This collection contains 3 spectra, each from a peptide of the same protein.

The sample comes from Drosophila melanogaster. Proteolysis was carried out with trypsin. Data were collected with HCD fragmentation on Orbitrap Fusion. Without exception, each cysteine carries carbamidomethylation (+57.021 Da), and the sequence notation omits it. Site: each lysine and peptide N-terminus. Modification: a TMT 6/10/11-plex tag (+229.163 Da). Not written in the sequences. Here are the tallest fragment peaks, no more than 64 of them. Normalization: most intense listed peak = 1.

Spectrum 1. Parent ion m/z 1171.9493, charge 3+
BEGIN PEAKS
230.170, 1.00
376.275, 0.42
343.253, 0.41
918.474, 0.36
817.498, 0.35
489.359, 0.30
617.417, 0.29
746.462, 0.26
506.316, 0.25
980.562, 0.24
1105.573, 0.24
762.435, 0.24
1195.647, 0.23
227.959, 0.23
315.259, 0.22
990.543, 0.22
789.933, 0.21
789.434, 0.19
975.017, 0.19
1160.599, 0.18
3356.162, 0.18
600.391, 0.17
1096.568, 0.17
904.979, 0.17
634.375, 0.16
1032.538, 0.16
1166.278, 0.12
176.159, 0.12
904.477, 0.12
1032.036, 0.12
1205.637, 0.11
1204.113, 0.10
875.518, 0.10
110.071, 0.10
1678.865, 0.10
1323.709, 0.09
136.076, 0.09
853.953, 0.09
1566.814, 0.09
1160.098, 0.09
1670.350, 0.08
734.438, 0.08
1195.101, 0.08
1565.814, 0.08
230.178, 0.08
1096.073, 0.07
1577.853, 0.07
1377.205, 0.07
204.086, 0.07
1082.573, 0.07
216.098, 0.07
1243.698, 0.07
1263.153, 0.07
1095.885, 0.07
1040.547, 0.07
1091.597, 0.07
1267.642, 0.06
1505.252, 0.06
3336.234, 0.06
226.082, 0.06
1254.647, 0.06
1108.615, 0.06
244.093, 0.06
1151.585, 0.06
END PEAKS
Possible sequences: {"LYQQLDDKDEEINQQSQYAEQLK": "almost certain"}
Fragment matches: 136.08 -> imm(Y) | 216.10 -> internal-QS | 230.17 -> tag ion | 315.26 -> a1 | 343.25 -> b1 | 376.28 -> y1 | 489.36 -> y2 | 506.32 -> b2 | 600.39 -> y3-NH3 | 617.42 -> y3 | 634.38 -> b3 | 734.44 -> a4 | 746.46 -> y4 | 762.44 -> b4 | 789.43 -> b9++ | 789.93 -> b9++ isotope | 817.50 -> y5 | 853.95 -> b10++ | 875.52 -> b5 | 904.48 -> y13++ | 904.98 -> y13++ isotope | 918.47 -> b11++ | 975.02 -> b12++ | 980.56 -> y6 | 990.54 -> b6 | 1032.04 -> b13++ | 1032.54 -> b13++ isotope | 1091.60 -> y7-NH3 | 1096.07 -> b14++ | 1096.57 -> b14++ isotope | 1105.57 -> b7 | 1108.62 -> y7 | 1151.59 -> b15-NH3++ | 1160.10 -> b15++ | 1160.60 -> b15++ isotope | 1166.28 -> prec-NH3+++ | 1195.10 -> b16-NH3++ | 1195.65 -> y8 | 1267.64 -> b17++ | 1323.71 -> y9 | 1565.81 -> y11 | 1566.81 -> y11 isotope | 1577.85 -> b9

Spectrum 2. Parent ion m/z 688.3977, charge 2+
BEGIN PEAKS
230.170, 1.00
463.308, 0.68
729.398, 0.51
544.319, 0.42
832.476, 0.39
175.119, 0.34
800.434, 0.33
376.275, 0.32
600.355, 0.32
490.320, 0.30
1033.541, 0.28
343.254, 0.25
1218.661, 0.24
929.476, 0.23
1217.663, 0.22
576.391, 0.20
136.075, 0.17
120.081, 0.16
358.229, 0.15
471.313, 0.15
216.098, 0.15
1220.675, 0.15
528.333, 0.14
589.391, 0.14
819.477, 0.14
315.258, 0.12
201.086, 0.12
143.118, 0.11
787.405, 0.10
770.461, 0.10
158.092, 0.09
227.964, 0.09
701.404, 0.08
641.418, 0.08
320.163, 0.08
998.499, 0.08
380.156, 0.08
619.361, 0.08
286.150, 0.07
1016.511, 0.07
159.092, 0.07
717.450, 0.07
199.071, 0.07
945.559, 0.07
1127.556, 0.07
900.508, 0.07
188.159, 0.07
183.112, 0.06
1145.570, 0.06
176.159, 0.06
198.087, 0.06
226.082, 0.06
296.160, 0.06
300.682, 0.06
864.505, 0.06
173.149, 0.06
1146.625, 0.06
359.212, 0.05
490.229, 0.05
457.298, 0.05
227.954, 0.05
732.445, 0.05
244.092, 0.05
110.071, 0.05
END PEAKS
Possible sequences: {"LFVQDLQQR": "almost certain"}
Fragment matches: 120.08 -> imm(F) | 158.09 -> y1-NH3 | 175.12 -> y1 | 230.17 -> tag ion | 286.15 -> y2-NH3 | 315.26 -> a1 | 343.25 -> b1 | 490.23 -> internal-FVQD | 490.32 -> b2 | 544.32 -> y4 | 589.39 -> b3 | 717.45 -> b4 | 787.41 -> y6 | 832.48 -> b5 | 945.56 -> b6 | 1016.51 -> y8-NH3 | 1033.54 -> y8

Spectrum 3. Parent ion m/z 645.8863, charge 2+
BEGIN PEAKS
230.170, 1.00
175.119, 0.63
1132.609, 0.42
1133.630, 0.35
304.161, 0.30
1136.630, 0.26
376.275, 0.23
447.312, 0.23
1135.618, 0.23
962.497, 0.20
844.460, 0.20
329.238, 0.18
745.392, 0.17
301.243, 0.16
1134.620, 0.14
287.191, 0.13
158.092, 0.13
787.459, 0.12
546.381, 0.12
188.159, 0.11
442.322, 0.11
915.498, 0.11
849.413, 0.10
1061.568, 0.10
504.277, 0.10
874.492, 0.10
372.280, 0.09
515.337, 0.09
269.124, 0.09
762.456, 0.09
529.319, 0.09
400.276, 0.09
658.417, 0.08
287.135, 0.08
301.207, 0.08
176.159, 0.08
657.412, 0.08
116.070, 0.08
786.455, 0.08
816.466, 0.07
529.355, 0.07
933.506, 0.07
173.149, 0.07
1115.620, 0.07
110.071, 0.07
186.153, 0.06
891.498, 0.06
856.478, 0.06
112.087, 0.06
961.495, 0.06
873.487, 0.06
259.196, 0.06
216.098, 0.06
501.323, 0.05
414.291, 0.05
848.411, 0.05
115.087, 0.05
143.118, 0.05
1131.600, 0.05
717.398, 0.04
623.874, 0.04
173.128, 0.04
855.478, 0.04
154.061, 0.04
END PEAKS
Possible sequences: {"GLEDTVAK": "almost certain"}
Fragment matches: 230.17 -> tag ion | 259.20 -> a1 | 287.19 -> b1 | 372.28 -> a2 | 376.28 -> y1 | 400.28 -> b2 | 447.31 -> y2 | 501.32 -> a3 | 529.32 -> b3 | 529.36 -> y3-NH3 | 546.38 -> y3 | 717.40 -> a5 | 745.39 -> b5 | 762.46 -> y5 | 816.47 -> a6 | 844.46 -> b6 | 873.49 -> y6-H2O | 891.50 -> y6 | 915.50 -> b7

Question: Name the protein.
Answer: Kinesin heavy chain (Khc, P17210).

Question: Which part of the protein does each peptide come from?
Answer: LYQQLDDKDEEINQQSQYAEQLK (444-466), GLEDTVAK (805-812), LFVQDLQQR (823-831).

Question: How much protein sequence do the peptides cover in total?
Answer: 4% of the protein: 40 of 975 residues.